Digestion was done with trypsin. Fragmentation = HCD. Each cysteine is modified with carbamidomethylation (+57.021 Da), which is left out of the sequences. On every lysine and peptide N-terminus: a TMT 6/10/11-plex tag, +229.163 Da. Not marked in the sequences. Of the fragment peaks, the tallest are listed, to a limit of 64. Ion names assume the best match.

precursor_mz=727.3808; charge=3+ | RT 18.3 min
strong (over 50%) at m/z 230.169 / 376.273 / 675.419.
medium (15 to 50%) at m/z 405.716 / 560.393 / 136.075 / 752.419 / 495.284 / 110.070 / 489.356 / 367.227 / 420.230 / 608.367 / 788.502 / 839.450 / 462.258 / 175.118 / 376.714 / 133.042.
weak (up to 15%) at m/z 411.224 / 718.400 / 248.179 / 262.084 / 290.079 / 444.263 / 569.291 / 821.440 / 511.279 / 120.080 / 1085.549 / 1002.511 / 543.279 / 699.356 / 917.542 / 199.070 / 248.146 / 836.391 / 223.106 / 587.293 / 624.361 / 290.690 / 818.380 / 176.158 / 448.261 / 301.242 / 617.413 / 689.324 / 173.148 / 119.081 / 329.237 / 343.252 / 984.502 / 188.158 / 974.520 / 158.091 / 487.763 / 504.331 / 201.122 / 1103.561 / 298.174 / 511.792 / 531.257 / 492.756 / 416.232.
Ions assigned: -
Candidate sequences: no confident match